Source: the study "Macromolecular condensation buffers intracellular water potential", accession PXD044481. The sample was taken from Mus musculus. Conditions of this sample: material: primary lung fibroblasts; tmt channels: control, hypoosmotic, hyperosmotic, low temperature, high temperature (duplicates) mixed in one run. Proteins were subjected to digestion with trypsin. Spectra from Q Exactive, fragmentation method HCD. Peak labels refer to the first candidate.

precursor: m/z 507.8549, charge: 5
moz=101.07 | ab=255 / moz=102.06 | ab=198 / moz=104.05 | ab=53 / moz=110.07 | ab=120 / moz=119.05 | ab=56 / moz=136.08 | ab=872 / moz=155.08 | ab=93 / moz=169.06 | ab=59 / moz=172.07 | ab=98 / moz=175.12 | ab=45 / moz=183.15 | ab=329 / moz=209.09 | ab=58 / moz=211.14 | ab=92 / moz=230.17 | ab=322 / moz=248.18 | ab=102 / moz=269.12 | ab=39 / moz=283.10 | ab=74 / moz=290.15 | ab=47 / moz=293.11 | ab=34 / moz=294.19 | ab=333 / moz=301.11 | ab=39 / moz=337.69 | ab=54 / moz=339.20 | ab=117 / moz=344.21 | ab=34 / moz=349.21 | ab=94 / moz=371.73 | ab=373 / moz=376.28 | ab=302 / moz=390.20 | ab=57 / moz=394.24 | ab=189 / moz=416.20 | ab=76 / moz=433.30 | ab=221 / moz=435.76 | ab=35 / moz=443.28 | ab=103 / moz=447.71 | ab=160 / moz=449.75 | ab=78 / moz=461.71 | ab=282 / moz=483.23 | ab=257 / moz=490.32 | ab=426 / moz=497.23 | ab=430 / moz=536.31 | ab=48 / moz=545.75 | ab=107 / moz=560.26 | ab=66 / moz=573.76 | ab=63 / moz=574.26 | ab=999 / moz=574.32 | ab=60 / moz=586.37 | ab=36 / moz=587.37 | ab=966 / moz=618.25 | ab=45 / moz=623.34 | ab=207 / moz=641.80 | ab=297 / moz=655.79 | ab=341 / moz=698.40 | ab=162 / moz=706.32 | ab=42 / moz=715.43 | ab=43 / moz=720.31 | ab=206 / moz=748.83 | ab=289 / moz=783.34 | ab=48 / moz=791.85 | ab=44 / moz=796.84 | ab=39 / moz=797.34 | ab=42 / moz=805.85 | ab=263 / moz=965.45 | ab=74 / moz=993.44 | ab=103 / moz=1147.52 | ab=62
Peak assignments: imm. Q at 101.07, imm. E at 102.06, imm. Y at 136.08, internal PG at 155.08, internal GN at 172.07, internal PI-CO at 183.15, internal PI at 211.14, intact tag at 230.17, internal GNP at 269.12, internal EGN-H2O at 283.10, internal YE at 293.11, y4^2+ at 294.19, internal EGN at 301.11, internal PIQ at 339.20, y1 at 376.28, y2 at 433.30, b5^2+ at 461.71, y3 at 490.32, b6^2+ at 497.23, b7^2+ at 545.75, b8^2+ at 574.26, y4 at 587.37, internal PGYEGN at 618.25, b9^2+ at 655.79, y5-NH3 at 698.40, y5 at 715.43, b10^2+ at 720.31, b11^2+ at 748.83, b12-H2O^2+ at 796.84, b12-NH3^2+ at 797.34, b12^2+ at 805.85, a6 at 965.45, b6 at 993.44, b8 at 1147.52
Hits:
1) [TMT6plex]-RC[Carbamidomethyl]ESC[Carbamidomethyl]APGYEGNPIQPGGK[TMT6plex] [very high]
Chemical formula: C101[13C]8H173N29[15N]2O34S2
Mass error: -1.2 ppm
Share of listed intensity explained: 74%
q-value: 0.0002
Source protein: Basement membrane-specific heparan sulfate proteoglycan core protein (Hspg2, Q05793)